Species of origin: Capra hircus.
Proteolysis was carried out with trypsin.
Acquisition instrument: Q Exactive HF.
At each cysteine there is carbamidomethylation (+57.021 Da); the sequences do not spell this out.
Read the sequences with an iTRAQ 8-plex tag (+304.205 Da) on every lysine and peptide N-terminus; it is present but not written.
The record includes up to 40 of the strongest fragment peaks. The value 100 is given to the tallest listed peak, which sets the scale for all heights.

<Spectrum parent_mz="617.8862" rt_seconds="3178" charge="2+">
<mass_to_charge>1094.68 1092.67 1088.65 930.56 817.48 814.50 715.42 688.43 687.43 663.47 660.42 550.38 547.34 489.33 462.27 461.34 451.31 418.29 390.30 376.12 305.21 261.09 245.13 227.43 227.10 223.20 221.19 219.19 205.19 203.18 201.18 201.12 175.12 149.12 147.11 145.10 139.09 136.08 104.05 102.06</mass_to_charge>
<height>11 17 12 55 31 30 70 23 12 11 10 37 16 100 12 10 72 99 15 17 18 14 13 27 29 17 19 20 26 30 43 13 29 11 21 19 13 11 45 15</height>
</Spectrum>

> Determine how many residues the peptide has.
The peptide has 8 residues.

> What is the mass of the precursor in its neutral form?
1233.758 Da, where the mass equals 2 times (m/z − 1.00728).

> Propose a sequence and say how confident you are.
LELLSLSR, 0.98

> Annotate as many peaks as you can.
ion	m/z
y1	175.12
y4	462.27
y6	688.43
y7	817.48
b1	418.29
b2	547.34
b3	660.42
y2-NH3	245.13
a1	390.30
imm E	102.06

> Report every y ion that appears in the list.
y1, y4, y6 and y7.

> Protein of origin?
non-specific serine/threonine protein kinase (A0A8C2Y2R5), residues 397 to 404 (shared; other genes: 3).

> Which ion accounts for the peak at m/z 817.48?
The peak at m/z 817.48 is the ion y7, which here means the last 7 residues (ELLSLSR), charge 1+.

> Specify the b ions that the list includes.
b1, b2 and b3.